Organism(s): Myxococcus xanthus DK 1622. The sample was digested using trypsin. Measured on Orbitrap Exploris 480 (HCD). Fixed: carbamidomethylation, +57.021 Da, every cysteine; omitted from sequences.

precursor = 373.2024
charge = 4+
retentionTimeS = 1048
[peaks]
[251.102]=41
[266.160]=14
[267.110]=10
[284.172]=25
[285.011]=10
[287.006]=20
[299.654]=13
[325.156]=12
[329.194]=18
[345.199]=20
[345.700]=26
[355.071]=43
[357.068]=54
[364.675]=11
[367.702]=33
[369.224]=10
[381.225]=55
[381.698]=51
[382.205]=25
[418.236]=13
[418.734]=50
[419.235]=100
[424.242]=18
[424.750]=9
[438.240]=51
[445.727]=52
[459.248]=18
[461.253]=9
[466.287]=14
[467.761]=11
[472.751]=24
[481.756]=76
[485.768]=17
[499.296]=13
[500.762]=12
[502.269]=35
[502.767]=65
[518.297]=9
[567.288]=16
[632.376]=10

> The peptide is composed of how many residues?
12 amino acid residues.

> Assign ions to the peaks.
{"284.172": "y2 +HK", "381.225": "y3 +P", "267.110": "b2 +HE", "325.156": "b5(2+) +ERP", "381.698": "b6(2+) +L", "438.240": "b7(2+) +L", "481.756": "b8(2+) +S", "266.160": "y2-18", "299.654": "y5-17(2+)", "472.751": "b8-18(2+)"}

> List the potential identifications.
HEERPLLSFPHK
P(correct): 99%

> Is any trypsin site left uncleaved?
None.

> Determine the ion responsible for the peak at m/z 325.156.
m/z 325.156 is b5(2+): the first 5 residues (HEERP), charge 2+.